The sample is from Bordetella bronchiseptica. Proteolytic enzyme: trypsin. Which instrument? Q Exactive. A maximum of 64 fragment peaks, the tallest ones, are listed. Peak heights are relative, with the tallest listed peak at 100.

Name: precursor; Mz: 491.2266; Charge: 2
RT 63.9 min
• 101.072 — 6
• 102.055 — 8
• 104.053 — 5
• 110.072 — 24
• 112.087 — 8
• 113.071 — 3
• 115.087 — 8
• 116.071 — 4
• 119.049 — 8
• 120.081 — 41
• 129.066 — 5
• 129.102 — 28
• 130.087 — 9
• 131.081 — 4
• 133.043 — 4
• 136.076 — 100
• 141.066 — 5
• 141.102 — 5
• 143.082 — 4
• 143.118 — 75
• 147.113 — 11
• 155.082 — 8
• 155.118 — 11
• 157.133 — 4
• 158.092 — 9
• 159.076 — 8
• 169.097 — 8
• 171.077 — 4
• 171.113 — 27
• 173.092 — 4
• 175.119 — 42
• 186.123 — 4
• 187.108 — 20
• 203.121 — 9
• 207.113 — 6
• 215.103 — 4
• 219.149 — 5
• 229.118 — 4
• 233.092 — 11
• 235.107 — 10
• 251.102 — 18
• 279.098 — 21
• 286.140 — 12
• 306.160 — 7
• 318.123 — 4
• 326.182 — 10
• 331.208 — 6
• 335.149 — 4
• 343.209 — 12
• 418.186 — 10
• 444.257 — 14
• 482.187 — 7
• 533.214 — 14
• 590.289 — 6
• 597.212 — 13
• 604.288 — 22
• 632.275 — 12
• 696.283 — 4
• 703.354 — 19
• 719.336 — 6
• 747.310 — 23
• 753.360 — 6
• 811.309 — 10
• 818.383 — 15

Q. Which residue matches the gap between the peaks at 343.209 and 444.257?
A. The gap amounts to 101.048; the matching residue is threonine (T) at residue mass 101.048.

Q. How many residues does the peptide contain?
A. 8 amino acid residues.

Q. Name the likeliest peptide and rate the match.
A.
#1 YDVC(cam)TPAR - 99%

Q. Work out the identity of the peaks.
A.
ion	m/z
y1+	175.119
y3+	343.209
y4+	444.257
y5+	604.288
y6+	703.354
y7+	818.383
b2+	279.098
y1-NH3+	158.092
y3-NH3+	326.182
a2+	251.102
immonium R-NH3	112.087
immonium C(cam)	133.043
immonium Y	136.076
Likely also present: GLDVDM(ox)C(cam)R, charge 2, m/z 491.21; its peaks: b2+ 171.113, b3+ 286.140, y2+ 335.149, y3+ 482.187, y4+ 597.212, y5+ 696.283, y6+ 811.309